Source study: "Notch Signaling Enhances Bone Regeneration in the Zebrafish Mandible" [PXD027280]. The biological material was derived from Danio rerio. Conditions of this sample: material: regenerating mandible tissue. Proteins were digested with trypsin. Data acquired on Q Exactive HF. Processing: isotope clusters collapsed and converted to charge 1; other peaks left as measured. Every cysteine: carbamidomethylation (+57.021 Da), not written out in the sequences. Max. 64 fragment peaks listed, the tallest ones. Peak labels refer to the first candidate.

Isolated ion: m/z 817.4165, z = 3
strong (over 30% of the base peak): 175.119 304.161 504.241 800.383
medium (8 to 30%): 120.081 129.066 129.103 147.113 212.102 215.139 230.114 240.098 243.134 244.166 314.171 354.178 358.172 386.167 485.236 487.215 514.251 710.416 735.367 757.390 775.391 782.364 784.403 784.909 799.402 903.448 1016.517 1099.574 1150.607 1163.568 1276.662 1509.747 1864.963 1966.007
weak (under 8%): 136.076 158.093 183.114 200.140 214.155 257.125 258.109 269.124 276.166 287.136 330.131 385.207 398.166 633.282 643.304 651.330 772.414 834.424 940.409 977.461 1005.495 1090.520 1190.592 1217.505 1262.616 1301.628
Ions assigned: 147.113 (y1) | 735.367 (y6) | 1150.607 (y10) | 1864.963 (y17) | 1966.007 (y18) | 258.109 (b2) | 386.167 (b3) | 485.236 (b4) | 129.103 (y1-H2O) | 240.098 (b2-H2O) | 230.114 (a2) | 358.172 (a3) | 136.076 (immonium Y)
ID: (+42.01)-SQQVTPTTTSQVSTVKPAQYEK - 90%
Modifications: acetylation on the N-terminus
Chemical formula: C105H172N28O39
Precursor error: -2.4 ppm
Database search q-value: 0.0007
Taxon: Danio rerio
Neutral mass: 2449.228 Da
Order taken from the database: S1-Q2, P6-V12, S13-K16, P17-E21